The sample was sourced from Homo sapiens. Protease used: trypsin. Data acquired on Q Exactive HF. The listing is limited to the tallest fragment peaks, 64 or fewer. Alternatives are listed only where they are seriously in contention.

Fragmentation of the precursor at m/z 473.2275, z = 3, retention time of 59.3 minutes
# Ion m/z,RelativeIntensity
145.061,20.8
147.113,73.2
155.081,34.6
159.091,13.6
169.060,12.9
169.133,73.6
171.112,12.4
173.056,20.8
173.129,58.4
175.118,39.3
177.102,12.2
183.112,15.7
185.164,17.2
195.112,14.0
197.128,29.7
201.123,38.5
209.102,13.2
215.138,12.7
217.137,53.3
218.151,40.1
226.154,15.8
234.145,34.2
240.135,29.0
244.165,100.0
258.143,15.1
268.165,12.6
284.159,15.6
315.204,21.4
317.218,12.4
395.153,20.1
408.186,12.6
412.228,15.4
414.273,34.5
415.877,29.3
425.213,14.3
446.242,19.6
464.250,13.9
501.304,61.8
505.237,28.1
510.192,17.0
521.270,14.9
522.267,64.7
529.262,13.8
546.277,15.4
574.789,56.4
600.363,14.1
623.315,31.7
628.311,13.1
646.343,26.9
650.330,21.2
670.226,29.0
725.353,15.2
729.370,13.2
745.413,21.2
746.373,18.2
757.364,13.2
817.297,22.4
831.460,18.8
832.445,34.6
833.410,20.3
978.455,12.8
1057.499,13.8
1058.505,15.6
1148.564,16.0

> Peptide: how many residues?
13 residues in total.

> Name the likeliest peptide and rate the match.
GDPGLGERDWTSK
Confidence in the match: secure, 99%

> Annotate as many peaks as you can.
a2 (145.061); y1 (147.113); immonium W (159.091); b2 (173.056); y2 (234.145); y11+++ (415.877); y4 (521.270); y9++ (546.277); y10++ (574.789); y11++ (623.315); y8 (978.455); y10 (1148.564)